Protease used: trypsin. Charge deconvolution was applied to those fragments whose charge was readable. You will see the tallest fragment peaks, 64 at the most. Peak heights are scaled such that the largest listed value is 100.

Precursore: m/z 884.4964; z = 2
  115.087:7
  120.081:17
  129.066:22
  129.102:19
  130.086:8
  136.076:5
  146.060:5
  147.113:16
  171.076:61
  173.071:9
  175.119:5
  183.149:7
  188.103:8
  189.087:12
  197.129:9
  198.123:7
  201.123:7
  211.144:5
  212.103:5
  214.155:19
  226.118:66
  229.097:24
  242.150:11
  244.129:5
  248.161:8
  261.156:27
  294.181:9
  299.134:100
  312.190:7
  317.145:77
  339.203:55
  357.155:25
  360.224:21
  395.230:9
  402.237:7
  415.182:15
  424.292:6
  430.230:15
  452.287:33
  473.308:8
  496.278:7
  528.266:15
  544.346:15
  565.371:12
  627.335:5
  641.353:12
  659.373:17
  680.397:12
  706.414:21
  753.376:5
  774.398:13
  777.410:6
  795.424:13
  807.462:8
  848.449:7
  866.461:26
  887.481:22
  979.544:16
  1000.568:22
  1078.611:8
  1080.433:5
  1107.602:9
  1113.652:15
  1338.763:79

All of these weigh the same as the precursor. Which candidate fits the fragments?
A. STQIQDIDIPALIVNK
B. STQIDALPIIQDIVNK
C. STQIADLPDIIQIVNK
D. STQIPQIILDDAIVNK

D, i.e. STQIPQIILDDAIVNK. b and y ions matched in the spectrum: 8 for A, 8 for B, 8 for C and 14 for D.

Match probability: 0.99
Ions assigned: 129.102 -> y1-H2O; 130.086 -> y1-NH3; 147.113 -> y1; 171.076 -> b2-H2O; 183.149 -> IP-CO internal; 189.087 -> b2; 198.123 -> PQ-CO internal; 211.144 -> IP internal; 214.155 -> QI-CO internal; 226.118 -> PQ internal; 242.150 -> QI internal; 244.129 -> y2-NH3; 261.156 -> y2; 299.134 -> b3-H2O; 317.145 -> b3; 339.203 -> QIP internal; 360.224 -> y3; 402.237 -> a4; 415.182 -> LDDA internal; 430.230 -> b4; 452.287 -> IPQI internal; 473.308 -> y4; 544.346 -> y5; 565.371 -> PQIIL internal; 659.373 -> y6; 680.397 -> PQIILD internal; 774.398 -> y7; 887.481 -> y8; 1000.568 -> y9; 1113.652 -> y10; 1338.763 -> y12